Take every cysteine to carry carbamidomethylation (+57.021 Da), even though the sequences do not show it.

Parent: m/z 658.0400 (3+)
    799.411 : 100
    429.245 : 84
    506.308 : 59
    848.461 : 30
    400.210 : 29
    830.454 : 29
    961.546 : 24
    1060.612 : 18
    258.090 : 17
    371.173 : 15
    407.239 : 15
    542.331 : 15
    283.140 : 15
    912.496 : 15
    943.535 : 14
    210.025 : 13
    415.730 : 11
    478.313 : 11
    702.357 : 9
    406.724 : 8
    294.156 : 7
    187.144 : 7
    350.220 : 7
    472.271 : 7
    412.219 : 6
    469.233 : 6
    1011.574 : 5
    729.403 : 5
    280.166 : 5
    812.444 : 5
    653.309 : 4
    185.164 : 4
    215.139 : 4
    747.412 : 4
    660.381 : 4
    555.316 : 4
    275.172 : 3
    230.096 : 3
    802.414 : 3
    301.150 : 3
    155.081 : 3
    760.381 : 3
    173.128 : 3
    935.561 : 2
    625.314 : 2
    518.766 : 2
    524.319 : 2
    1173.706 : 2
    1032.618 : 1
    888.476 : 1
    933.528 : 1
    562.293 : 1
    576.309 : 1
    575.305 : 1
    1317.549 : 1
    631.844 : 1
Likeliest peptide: VLHGVPGSTLVIPCLPGQK - 0.99
Elemental formula: C89H150N24O24S
Intensity explained: 90%
Cleavages seen: 13 of 18
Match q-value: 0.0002
Organism: Salmo salar
Termini: one end was not made by the enzyme
Stretches of unproven order: V1-H3, P6-G7, P16-G17, Q18-K19
Peak assignments: internal PG (155.081), a2+ (185.164), internal TL-CO (187.144), internal TL (215.139), internal PC-CO (230.096), internal PC (258.090), y2+ (275.172), internal PGQ (283.140), internal HGV (294.156), b3+ (350.220), internal IPC (371.173), y7++ (400.210), b4+ (407.239), y4-NH3+ (412.219), b9-H2O++ (415.730), y4+ (429.245), b10-H2O++ (472.271), a5+ (478.313), b5+ (506.308), y5+ (542.331), internal PGSTLV (555.316), internal PCLPGQ (653.309), b7+ (660.381), y6+ (702.357), b8-H2O+ (729.403), b8+ (747.412), y7+ (799.411), b9-H2O+ (830.454), b9+ (848.461), y8+ (912.496), b10-H2O+ (943.535), b10+ (961.546), y9+ (1011.574), a11+ (1032.618), b11+ (1060.612), b12+ (1173.706)

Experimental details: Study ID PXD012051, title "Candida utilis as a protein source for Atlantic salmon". Material from Salmo salar was analysed. Conditions of this sample: material: blood plasma. Digested with trypsin. These spectra were measured on Q Exactive.